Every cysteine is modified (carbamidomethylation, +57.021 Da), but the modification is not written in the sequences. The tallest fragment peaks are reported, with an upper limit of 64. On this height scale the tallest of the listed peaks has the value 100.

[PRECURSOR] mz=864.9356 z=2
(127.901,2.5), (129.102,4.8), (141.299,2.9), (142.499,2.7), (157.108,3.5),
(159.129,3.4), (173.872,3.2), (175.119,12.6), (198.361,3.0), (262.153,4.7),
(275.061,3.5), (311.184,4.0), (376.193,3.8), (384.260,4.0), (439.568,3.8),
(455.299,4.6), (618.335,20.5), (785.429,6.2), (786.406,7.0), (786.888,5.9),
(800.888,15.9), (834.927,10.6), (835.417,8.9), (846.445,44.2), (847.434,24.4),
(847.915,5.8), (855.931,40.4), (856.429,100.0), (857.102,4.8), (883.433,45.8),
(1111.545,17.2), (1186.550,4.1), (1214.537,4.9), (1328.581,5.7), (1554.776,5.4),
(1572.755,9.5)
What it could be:
- KALAAAGYDVEKNNSR plus a sodium ion in place of a proton (+21.982 Da), site not determined, 90%
Peak identities: y1 = 175.12 | y2 = 262.15 | y3 = 376.19 | y5 = 618.34 | y7 = 846.45 | y15^2+ = 800.89 | b4 = 384.26 | b5 = 455.30 | b9 = 883.43 | b11 = 1111.55 | b15 = 1554.78 | y1-H2O = 157.11 | y12-NH3 = 1328.58 | p-H2O^2+ = 855.93 | p-NH3^2+ = 856.43

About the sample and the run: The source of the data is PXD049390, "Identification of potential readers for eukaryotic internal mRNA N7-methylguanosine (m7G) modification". The sample was taken from Homo sapiens. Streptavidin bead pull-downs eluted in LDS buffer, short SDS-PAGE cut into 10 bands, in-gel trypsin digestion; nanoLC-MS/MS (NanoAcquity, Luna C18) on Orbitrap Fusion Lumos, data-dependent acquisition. Enzymatic digestion was performed using trypsin. Analysis was carried out on Orbitrap Fusion Lumos.